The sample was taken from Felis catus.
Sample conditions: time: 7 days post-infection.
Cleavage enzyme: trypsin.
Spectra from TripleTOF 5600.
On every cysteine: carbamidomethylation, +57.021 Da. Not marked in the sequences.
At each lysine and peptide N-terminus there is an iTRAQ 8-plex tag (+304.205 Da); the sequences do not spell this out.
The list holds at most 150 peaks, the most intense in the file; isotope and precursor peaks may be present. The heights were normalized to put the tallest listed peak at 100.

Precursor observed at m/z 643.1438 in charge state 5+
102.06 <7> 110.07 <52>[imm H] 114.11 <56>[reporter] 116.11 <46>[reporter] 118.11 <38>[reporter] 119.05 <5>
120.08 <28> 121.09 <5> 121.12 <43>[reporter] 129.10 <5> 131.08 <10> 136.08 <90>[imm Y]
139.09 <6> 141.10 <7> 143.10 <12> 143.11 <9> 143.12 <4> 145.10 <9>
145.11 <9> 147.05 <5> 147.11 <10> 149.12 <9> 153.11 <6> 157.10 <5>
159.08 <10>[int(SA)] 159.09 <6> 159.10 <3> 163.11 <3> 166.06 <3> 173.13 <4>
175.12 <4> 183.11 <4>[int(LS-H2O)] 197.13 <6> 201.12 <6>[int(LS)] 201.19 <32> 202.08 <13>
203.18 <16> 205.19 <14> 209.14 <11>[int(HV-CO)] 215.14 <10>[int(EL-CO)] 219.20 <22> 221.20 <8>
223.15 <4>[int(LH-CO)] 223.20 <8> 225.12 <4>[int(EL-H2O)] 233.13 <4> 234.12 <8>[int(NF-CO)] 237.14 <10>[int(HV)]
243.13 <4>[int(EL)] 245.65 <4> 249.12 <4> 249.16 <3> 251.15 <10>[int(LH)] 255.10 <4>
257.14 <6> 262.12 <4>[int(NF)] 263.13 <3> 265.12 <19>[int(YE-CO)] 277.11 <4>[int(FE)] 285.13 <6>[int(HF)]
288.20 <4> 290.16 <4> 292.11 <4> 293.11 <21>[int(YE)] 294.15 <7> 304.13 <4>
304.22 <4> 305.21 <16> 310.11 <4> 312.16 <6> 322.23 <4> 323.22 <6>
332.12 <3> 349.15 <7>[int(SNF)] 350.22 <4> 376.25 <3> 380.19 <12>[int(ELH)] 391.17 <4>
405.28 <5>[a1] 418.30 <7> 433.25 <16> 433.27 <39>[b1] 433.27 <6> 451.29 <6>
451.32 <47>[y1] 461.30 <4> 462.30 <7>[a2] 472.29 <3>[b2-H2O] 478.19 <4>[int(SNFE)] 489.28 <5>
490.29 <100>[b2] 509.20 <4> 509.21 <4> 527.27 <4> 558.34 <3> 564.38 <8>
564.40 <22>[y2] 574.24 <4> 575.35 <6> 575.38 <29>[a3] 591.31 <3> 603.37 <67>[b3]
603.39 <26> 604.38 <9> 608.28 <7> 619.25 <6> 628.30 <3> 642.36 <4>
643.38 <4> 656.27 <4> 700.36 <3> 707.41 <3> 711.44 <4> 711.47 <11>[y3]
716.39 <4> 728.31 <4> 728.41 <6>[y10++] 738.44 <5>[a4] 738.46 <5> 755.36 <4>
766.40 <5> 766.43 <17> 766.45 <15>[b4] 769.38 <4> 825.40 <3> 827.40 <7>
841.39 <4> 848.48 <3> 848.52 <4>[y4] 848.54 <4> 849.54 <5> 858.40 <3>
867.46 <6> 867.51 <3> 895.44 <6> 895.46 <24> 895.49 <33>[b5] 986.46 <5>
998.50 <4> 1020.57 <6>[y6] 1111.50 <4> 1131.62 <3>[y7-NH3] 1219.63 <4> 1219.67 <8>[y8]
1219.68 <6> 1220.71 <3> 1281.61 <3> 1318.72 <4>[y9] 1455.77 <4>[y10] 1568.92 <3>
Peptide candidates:
  QGLYELSASNFELHVAQGDHFIK - 99%
Calculated mass: 3210.6923 Da | Precursor mass error: -3.0 ppm | Backbone bonds with an ion: 13 of 22 | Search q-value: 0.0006 | Species: Felis catus | Neutral mass: 3210.683 Da | Residues whose order the peaks leave open: L6-L13, A16-Q17, G18-D19